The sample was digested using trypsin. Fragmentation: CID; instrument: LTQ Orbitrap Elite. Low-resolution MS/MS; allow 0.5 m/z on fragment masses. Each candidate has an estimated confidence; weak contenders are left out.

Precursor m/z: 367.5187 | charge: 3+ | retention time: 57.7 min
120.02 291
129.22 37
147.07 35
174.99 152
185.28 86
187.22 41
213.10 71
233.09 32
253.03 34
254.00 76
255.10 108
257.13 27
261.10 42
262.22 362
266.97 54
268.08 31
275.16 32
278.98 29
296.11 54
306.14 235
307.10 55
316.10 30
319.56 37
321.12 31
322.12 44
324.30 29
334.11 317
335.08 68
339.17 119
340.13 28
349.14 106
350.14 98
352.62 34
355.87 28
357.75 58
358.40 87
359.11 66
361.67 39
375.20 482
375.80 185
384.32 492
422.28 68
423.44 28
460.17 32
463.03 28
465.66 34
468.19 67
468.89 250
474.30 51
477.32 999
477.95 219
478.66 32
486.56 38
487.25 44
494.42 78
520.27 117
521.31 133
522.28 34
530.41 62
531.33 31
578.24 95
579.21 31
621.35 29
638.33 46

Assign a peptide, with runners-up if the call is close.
{"FWEDTFKK": "99%"}

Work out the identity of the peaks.
120.02 immonium F | 147.07 y1 | 262.22 y4^2 | 275.16 y2 | 306.14 a2 | 334.11 b2 | 375.20 y6-H2O^2 | 384.32 y6^2 | 422.28 y3 | 468.89 b7-H2O^2 or y7-NH3^2 | 477.32 y7^2 | 477.95 b7^2 | 578.24 b4 | 579.21 b4 iso1 | 638.33 y5

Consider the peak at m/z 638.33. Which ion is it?
You are looking at y5 at m/z 638.33, which corresponds to the last 5 residues (DTFKK), charge 1+.

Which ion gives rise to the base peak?
The peak at m/z 477.32 comes from y7^2, that is, the last 7 residues (WEDTFKK), charge 2+.

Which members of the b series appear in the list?
b2, b4 and b7.